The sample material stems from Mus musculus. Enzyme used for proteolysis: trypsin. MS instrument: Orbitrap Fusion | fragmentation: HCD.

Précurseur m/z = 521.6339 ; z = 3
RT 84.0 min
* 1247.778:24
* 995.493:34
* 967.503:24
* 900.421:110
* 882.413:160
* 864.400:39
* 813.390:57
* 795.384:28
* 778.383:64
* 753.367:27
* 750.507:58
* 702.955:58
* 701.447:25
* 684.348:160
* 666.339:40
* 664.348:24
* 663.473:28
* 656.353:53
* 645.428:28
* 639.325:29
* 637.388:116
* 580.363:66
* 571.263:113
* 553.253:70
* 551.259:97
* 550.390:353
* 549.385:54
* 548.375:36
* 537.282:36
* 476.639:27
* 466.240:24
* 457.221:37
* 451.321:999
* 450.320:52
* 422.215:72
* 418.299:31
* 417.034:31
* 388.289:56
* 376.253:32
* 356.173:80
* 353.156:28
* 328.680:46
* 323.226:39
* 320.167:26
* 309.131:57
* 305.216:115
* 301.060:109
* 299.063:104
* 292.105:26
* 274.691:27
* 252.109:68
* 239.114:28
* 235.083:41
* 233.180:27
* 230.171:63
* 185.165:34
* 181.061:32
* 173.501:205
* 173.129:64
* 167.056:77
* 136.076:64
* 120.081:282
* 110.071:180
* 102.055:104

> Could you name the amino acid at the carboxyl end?
K, that is, lysine.

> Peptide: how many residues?
11 amino acid residues.

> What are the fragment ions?
451.321 y1
550.390 y2
120.081 Imm-F
110.071 Imm-H
882.413 b8-H2O
684.348 b6
305.216 intact tag
571.263 b5
900.421 b8
102.055 Imm-E
356.173 b3
553.253 b5-H2O
750.507 y4
813.390 b7
656.353 a6
666.339 b6-H2O
457.221 b4
995.493 b9-H2O
353.156 HTN internal
795.384 b7-H2O
663.473 y3
239.114 HT internal
466.240 HTNI internal

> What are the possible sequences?
FAHTNIESLVK[TMTpro], 99%

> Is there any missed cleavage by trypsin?
No missed sites.

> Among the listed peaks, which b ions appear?
b3, b4, b5, b6, b7 and b8.